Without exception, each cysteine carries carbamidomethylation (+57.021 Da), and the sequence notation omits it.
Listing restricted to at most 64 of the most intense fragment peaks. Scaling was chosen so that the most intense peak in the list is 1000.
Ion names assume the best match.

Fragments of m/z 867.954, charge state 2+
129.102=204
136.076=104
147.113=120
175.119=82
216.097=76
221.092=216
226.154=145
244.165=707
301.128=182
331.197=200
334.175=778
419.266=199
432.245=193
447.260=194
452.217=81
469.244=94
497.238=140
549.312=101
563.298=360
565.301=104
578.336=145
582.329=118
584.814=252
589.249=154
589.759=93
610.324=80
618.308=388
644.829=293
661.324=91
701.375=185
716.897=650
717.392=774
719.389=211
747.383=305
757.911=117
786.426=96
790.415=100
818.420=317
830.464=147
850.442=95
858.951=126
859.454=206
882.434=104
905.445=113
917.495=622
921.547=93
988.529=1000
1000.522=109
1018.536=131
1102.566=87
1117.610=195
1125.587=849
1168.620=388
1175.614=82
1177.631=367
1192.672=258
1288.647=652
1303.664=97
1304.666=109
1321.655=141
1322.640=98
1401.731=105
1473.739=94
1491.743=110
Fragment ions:
  988.529 y10
  1125.587 y11
  334.175 b3
  244.165 y2
  1288.647 y12
  917.495 y9
  618.308 y6
  563.298 y11^2
  818.420 b7
  747.383 b6
  644.829 y12^2
  221.092 b2
  719.389 a6
  859.454 p-18^2 13C
  129.102 y1-18
  331.197 y3
  419.266 a4
  1117.610 b10
  447.260 b4
  432.245 y4
  701.375 y13^2
  301.128 YH internal
  830.464 y8
  226.154 y2-18
  1018.536 b9
  858.951 p-18^2
  147.113 y1
  582.329 a5
  757.911 y14^2
  905.445 b8
  1491.743 b14
  1304.666 b12 13C
  1000.522 b9-18
  1401.731 y13
  136.076 Y immonium
  1303.664 b12
  786.426 y15^2
  1473.739 b14-18
  610.324 b5
Candidates:
* YGLIYHASLVGQ[Deamidated]TSPK (0.99)
PTMs: deamidation on Q12
Matched intensity: 69%
Backbone bonds with an ion: 14 of 15
Source protein: Nucleolar protein 58 (NOP58, Q9Y2X3)
Residues: 338-353
Precursor neutral mass: 1733.893 Da
Order taken from the database: G11-Q12

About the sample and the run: The sample was taken from Homo sapiens. The sample: run type: fraction series; strain: HEK293; material: cells; fraction: 19. Peptides were produced with trypsin as the protease. Fragmentation used: HCD.